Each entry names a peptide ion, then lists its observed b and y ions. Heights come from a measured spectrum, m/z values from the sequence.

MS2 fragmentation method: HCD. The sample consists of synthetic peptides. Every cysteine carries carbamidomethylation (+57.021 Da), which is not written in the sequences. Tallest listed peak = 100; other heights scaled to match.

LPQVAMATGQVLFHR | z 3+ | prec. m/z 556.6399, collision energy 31
pico m/z 175.119, int. 74 <y1+>
pico m/z 211.144, int. 16 <b2+>
pico m/z 286.669, int. 10 <y4++>
pico m/z 339.203, int. 14 <b3+>
pico m/z 400.232, int. 17 <y6++>
pico m/z 459.246, int. 100 <y3+>
pico m/z 479.267, int. 15 <y8++>
pico m/z 572.330, int. 84 <y4+>
pico m/z 580.306, int. 12 <y10++>
pico m/z 615.824, int. 12 <y11++>
pico m/z 665.358, int. 5 <y12++>
pico m/z 671.399, int. 38 <y5+>
pico m/z 711.386, int. 14 <b7+>
pico m/z 729.388, int. 4 <y13++>
pico m/z 777.914, int. 1 <y14++>
pico m/z 799.457, int. 8 <y6+>
pico m/z 812.433, int. 4 <b8+>
pico m/z 856.479, int. 23 <y7+>
pico m/z 869.455, int. 7 <b9+>
pico m/z 957.526, int. 15 <y8+>
pico m/z 997.514, int. 21 <b10+>
pico m/z 1028.564, int. 6 <y9+>
pico m/z 1159.604, int. 4 <y10+>
pico m/z 1230.641, int. 9 <y11+>
pico m/z 1329.710, int. 2 <y12+>

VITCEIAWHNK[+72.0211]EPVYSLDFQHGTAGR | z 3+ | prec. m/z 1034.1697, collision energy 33
pico m/z 175.119, int. 67 <y1+>
pico m/z 213.160, int. 72 <b2+>
pico m/z 299.656, int. 31 <y6++>
pico m/z 303.178, int. 20 <y3+>
pico m/z 314.207, int. 21 <b3+>
pico m/z 437.220, int. 20 <y8++>
pico m/z 461.247, int. 49 <y5+>
pico m/z 594.791, int. 21 <y11++>
pico m/z 598.306, int. 44 <y6+>
pico m/z 726.364, int. 23 <y7+>
pico m/z 774.384, int. 49 <y14++>
pico m/z 873.433, int. 77 <y8+>
pico m/z 988.460, int. 93 <y9+>
pico m/z 1064.514, int. 36 <y18++>
pico m/z 1101.544, int. 27 <y10+>
pico m/z 1188.576, int. 68 <y11+>
pico m/z 1193.072, int. 35 <y20++>
pico m/z 1351.639, int. 90 <y12+>
pico m/z 1547.760, int. 100 <y14+>

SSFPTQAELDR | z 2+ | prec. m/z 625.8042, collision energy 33
pico m/z 175.071, int. 5 <b2+>
pico m/z 175.119, int. 23 <y1+>
pico m/z 290.146, int. 3 <y2+>
pico m/z 322.140, int. 1 <b3+>
pico m/z 403.230, int. 7 <y3+>
pico m/z 416.712, int. 3 <y7++>
pico m/z 419.193, int. 1 <b4+>
pico m/z 465.238, int. 44 <y8++>
pico m/z 532.273, int. 8 <y4+>
pico m/z 538.772, int. 10 <y9++>
pico m/z 603.310, int. 23 <y5+>
pico m/z 731.368, int. 27 <y6+>
pico m/z 832.416, int. 38 <y7+>
pico m/z 929.469, int. 100 <y8+>
pico m/z 1076.537, int. 5 <y9+>

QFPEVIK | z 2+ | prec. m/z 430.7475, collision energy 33
pico m/z 147.113, int. 64 <y1+>
pico m/z 260.197, int. 38 <y2+>
pico m/z 276.134, int. 4 <b2+>
pico m/z 293.184, int. 59 <y5++>
pico m/z 359.265, int. 31 <y3+>
pico m/z 488.308, int. 28 <y4+>
pico m/z 585.361, int. 100 <y5+>
pico m/z 732.429, int. 3 <y6+>

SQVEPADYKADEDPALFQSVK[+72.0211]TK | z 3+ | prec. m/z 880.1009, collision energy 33
pico m/z 147.113, int. 11 <y1+>
pico m/z 216.098, int. 100 <b2+>
pico m/z 248.160, int. 9 <y2+>
pico m/z 315.166, int. 25 <b3+>
pico m/z 444.209, int. 9 <b4+>
pico m/z 448.277, int. 21 <y3+>
pico m/z 547.345, int. 7 <y4+>
pico m/z 634.377, int. 23 <y5+>
pico m/z 762.436, int. 13 <y6+>
pico m/z 909.504, int. 24 <y7+>
pico m/z 956.489, int. 7 <y16++>
pico m/z 1022.588, int. 10 <y8+>
pico m/z 1093.625, int. 6 <y9+>
pico m/z 1098.047, int. 10 <y19++>
pico m/z 1190.678, int. 28 <y10+>
pico m/z 1448.618, int. 6 <b13+>

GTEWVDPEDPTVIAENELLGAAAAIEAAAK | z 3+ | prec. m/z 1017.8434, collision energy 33
pico m/z 147.113, int. 9 <y1+>
pico m/z 159.076, int. 8 <b2+>
pico m/z 218.150, int. 13 <y2+>
pico m/z 288.119, int. 17 <b3+>
pico m/z 289.187, int. 15 <y3+>
pico m/z 360.224, int. 26 <y4+>
pico m/z 474.198, int. 31 <b4+>
pico m/z 489.267, int. 25 <y5+>
pico m/z 573.267, int. 31 <b5+>
pico m/z 602.351, int. 21 <y6+>
pico m/z 673.388, int. 26 <y7+>
pico m/z 688.294, int. 18 <b6+>
pico m/z 744.425, int. 28 <y8+>
pico m/z 815.462, int. 36 <y9+>
pico m/z 886.499, int. 21 <y10+>
pico m/z 914.389, int. 6 <b8+>
pico m/z 943.521, int. 100 <y11+>
pico m/z 1029.416, int. 6 <b9+>
pico m/z 1056.605, int. 43 <y12+>
pico m/z 1169.689, int. 13 <y13+>
pico m/z 1227.516, int. 3 <b11+>
pico m/z 1298.731, int. 5 <y14+>
pico m/z 1326.585, int. 10 <b12+>
pico m/z 1412.774, int. 3 <y15+>
pico m/z 1439.669, int. 8 <b13+>
pico m/z 1510.706, int. 4 <b14+>

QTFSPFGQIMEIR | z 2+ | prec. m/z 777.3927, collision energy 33
pico m/z 175.119, int. 11 <y1+>
pico m/z 230.114, int. 12 <b2+>
pico m/z 288.203, int. 18 <y2+>
pico m/z 377.182, int. 5 <b3+>
pico m/z 417.246, int. 4 <y3+>
pico m/z 464.214, int. 2 <b4+>
pico m/z 545.789, int. 11 <y9++>
pico m/z 548.286, int. 11 <y4+>
pico m/z 589.305, int. 2 <y10++>
pico m/z 661.370, int. 10 <y5+>
pico m/z 789.429, int. 6 <y6+>
pico m/z 846.450, int. 34 <y7+>
pico m/z 993.519, int. 20 <y8+>
pico m/z 1090.571, int. 100 <y9+>
pico m/z 1177.603, int. 36 <y10+>
pico m/z 1324.672, int. 32 <y11+>
pico m/z 1425.719, int. 4 <y12+>

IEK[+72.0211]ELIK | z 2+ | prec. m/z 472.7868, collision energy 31
pico m/z 147.113, int. 53 <y1+>
pico m/z 243.134, int. 38 <b2+>
pico m/z 260.197, int. 21 <y2+>
pico m/z 286.650, int. 1 <b4++>
pico m/z 351.723, int. 2 <y5++>
pico m/z 373.281, int. 12 <y3+>
pico m/z 399.734, int. 1 <b6++>
pico m/z 416.245, int. 5 <y6++>
pico m/z 443.250, int. 34 <b3+>
pico m/z 502.324, int. 17 <y4+>
pico m/z 572.293, int. 16 <b4+>
pico m/z 685.377, int. 7 <b5+>
pico m/z 702.440, int. 100 <y5+>
pico m/z 798.461, int. 1 <b6+>
pico m/z 831.482, int. 77 <y6+>

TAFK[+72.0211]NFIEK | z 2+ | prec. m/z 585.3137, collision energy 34
pico m/z 147.113, int. 32 <y1+>
pico m/z 173.092, int. 58 <b2+>
pico m/z 276.155, int. 30 <y2+>
pico m/z 320.160, int. 4 <b3+>
pico m/z 389.239, int. 22 <y3+>
pico m/z 425.737, int. 4 <y6++>
pico m/z 499.271, int. 35 <y7++>
pico m/z 520.277, int. 4 <b4+>
pico m/z 534.790, int. 3 <y8++>
pico m/z 536.308, int. 21 <y4+>
pico m/z 634.320, int. 5 <b5+>
pico m/z 650.351, int. 75 <y5+>
pico m/z 781.388, int. 3 <b6+>
pico m/z 850.467, int. 83 <y6+>
pico m/z 997.535, int. 100 <y7+>
pico m/z 1068.572, int. 12 <y8+>